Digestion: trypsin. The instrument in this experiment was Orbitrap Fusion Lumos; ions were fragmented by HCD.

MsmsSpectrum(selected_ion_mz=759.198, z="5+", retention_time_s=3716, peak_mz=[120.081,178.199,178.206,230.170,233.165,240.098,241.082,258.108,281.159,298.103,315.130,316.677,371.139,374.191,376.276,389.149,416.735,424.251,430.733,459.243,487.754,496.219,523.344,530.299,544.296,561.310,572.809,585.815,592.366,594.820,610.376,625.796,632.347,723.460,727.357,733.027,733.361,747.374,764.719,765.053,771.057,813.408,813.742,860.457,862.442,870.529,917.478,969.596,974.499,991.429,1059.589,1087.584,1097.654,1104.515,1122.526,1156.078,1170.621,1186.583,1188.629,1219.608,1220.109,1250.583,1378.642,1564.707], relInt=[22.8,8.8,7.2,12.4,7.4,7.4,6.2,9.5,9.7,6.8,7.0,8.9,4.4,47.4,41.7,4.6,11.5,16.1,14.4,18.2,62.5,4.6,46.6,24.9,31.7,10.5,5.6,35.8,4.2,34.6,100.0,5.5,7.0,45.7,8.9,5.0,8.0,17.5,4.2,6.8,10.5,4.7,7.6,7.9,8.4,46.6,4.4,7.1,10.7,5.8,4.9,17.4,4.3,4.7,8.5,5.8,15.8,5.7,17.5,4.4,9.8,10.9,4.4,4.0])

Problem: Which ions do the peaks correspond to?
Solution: immonium F at 120.081; intact tag at 230.170; int(QE-H2O) at 240.098; int(QE) at 258.108; b3(2+) at 281.159; int(QEG) at 315.130; b4(2+) at 316.677; b5(2+) at 374.191; y1 at 376.276; int(PGSM[Oxidation]) at 389.149; b2 at 424.251; b6(2+) at 430.733; b7(2+) at 459.243; b8(2+) at 487.754; y2 at 523.344; b9(2+) at 544.296; b3 at 561.310; b10-H2O(2+) at 585.815; y3-H2O at 592.366; b10(2+) at 594.820; y3 at 610.376; b4 at 632.347; y4 at 723.460; b20(3+) at 733.027; b20(3+) iso1 at 733.361; b5 at 747.374; b22(3+) at 813.408; b22(3+) iso1 at 813.742; b6 at 860.457; y5 at 870.529; b7 at 917.478; y6 at 969.596; b8 at 974.499; a9 at 1059.589; b9 at 1087.584; y8 at 1097.654; b10-H2O at 1170.621; b10 at 1188.629; b22(2+) at 1219.608; b22(2+) iso1 at 1220.109

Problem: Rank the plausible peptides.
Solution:
#1 [TMT6plex]-GHHADIGGITPGSM[Oxidation]PPHSTTLQQEGAVFLSFK[TMT6plex] | confident, 99%

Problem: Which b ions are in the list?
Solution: b2, b3, b4, b5, b6, b7, b8, b9, b10, b20 and b22.